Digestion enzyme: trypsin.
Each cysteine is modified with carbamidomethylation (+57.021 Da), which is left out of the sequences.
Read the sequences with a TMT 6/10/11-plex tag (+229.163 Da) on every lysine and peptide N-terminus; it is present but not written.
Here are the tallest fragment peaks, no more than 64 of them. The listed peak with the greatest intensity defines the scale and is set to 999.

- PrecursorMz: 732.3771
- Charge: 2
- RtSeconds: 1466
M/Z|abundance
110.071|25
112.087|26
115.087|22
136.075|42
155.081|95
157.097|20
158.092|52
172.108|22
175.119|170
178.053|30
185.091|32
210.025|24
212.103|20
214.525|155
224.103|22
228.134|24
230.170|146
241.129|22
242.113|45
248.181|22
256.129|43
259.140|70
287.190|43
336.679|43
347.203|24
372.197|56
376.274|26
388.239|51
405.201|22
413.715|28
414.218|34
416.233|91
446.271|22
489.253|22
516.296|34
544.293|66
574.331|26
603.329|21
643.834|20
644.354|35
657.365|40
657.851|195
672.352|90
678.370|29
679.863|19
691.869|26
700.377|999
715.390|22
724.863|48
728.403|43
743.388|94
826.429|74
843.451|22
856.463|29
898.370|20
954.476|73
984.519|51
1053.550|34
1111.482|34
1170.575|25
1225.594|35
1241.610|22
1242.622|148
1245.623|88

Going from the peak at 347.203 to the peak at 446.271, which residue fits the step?
The gap is 99.068, which matches valine (V), residue mass 99.068.

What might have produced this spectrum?
GEQQAM[Oxidation]QVATR
Match confidence: 0.99
Competing matches: n/a

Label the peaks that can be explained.
y1 175.119, y3 347.203, y4 446.271, y5 574.331, b1 287.190, b2 416.233, b3 544.293, b4 672.352, b5 743.388, y1-NH3 158.092, y2-NH3 259.140, y6-CH4SO 657.365, y7-CH4SO 728.403, y8-CH4SO 856.463, y9-CH4SO 984.519, b6-CH4SO 826.429, b8-CH4SO 1053.550, b9-H2O 1170.575, a2 388.239, a3 516.296, a4 644.354, a5 715.390, p-CH4SO 2+ 700.377, R-NH3 immonium 112.087, whole tag 230.170

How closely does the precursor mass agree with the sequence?
Theoretical m/z = 732.3773, thus error = -0.3 ppm.